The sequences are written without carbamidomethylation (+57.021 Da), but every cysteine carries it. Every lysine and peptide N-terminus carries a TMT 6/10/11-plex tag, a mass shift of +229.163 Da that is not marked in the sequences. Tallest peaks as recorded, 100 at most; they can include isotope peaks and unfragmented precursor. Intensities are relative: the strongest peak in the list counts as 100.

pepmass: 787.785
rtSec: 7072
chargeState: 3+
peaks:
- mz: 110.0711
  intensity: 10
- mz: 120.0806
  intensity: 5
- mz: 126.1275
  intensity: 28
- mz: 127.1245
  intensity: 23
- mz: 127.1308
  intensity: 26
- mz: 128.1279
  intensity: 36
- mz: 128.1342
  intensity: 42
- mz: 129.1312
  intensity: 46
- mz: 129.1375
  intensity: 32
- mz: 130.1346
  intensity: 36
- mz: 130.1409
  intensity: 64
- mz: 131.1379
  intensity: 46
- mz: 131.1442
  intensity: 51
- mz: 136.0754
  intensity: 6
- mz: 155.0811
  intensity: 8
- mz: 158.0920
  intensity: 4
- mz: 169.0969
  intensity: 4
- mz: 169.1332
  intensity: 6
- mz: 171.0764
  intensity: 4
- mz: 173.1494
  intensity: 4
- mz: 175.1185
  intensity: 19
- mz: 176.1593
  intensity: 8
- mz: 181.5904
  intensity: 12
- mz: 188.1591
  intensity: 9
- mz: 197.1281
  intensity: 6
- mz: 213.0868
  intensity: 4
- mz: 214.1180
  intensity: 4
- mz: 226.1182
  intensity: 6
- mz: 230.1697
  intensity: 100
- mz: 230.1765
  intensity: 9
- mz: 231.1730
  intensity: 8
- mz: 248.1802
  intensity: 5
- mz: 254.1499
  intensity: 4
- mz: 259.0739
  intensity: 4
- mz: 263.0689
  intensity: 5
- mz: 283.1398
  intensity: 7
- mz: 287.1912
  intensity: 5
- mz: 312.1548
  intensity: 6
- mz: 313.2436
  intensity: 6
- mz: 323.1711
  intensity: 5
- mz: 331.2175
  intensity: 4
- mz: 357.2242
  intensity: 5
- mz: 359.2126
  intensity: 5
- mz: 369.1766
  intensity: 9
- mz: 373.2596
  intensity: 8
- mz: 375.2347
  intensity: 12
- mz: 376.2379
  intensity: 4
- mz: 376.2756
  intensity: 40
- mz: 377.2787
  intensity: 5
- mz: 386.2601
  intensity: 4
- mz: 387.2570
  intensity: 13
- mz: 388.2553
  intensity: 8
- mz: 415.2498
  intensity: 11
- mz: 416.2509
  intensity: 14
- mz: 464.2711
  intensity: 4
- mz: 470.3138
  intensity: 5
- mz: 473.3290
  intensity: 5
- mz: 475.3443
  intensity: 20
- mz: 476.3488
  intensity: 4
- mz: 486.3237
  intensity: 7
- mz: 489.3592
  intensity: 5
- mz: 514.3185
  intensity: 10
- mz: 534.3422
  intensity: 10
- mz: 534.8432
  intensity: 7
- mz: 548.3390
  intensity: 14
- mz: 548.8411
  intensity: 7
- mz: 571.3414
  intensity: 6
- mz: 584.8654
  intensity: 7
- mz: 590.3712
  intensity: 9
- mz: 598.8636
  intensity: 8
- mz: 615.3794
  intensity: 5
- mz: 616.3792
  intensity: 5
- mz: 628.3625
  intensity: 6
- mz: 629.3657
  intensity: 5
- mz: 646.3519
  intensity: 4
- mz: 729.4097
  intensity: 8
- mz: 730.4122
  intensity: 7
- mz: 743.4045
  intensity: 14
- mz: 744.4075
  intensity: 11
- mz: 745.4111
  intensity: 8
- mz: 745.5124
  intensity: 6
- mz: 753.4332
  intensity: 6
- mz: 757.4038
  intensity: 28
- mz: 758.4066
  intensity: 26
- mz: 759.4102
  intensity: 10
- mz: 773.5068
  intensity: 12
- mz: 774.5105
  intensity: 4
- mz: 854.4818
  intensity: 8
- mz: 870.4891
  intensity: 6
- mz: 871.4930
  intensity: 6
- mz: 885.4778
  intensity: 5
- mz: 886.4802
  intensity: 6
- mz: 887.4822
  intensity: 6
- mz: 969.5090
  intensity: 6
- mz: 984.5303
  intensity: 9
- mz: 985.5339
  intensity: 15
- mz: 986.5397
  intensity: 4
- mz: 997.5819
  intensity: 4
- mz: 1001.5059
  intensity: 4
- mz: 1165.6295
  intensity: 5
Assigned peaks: 126.1275 reporter ion, 127.1245 reporter ion, 127.1308 reporter ion, 128.1279 reporter ion, 128.1342 reporter ion, 129.1312 reporter ion, 129.1375 reporter ion, 130.1346 reporter ion, 130.1409 reporter ion, 131.1379 reporter ion, 131.1442 reporter ion, 136.0754 imm. Y, 230.1697 tag ion, 231.1730 tag ion iso1, 312.1548 internal-PVD, 323.1711 internal-PPQ, 376.2756 y1, 377.2787 y1 iso1, 387.2570 b2^2+, 388.2553 a1, 416.2509 b1, 475.3443 y2, 476.3488 y2 iso1, 548.3390 b5^2+, 548.8411 b5^2+ iso1, 590.3712 y3, 598.8636 b6^2+, 745.5124 a2, 753.4332 y4, 773.5068 b2, 774.5105 b2 iso1, 854.4818 y5, 969.5090 y6, 984.5303 b13-H2O^2+, 1165.6295 y8
Shortlist:
* WKPPQTPVDTYDVK (99%)
Bond coverage: 10 of 13
Neutral mass: 2360.333 Da

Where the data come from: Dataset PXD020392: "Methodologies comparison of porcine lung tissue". Sample species: Sus scrofa domesticus. The study compares lung proteomes of control pigs and pigs that breathed hydrogen sulfide, using this as a test case for MS2, SPS-MS3 and real-time-search MS3 acquisition of TMT-labelled peptides. All conditions are pooled in one TMT 11-plex, so each run holds a mix of control and H2S samples and differs only in acquisition method. Recorded for this sample: material: lung tissue; tmt mix: control and hydrogen sulfide inhalation lung samples; fraction: fraction 4. The digestion used trypsin. Tandem mass spectra were obtained on Orbitrap Fusion Lumos by means of HCD fragmentation.